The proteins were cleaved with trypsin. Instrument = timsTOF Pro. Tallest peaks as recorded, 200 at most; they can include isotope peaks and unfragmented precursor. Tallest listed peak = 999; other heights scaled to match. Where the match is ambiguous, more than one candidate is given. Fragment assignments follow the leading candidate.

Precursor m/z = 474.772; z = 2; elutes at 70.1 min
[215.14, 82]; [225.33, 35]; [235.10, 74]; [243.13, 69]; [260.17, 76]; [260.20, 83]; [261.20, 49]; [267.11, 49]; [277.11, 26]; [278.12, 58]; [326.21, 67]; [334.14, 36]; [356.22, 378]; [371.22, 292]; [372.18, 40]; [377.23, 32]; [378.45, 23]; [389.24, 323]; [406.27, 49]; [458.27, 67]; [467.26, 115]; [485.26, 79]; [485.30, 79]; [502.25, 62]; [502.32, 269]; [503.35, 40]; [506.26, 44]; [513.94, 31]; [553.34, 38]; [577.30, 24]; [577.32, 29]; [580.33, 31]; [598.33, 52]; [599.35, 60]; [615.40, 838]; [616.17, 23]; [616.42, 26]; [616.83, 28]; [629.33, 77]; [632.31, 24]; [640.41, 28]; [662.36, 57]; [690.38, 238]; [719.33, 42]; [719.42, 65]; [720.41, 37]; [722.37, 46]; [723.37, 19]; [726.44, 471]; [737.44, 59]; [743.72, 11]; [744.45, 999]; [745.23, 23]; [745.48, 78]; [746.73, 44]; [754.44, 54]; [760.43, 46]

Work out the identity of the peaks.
[(744.45, "y(6)"), (615.40, "y(5)"), (726.44, "y(6)-H2O"), (356.22, "internal ELI"), (389.24, "y(3)"), (371.22, "y(3)-H2O"), (502.32, "y(4)"), (260.20, "y(2)"), (485.26, "internal ELIE"), (485.30, "y(4)-NH3"), (243.13, "internal EL"), (334.14, "b(3)")]

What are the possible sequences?
GFELIELK [99%]

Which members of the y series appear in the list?
y2, y3, y4, y5 and y6.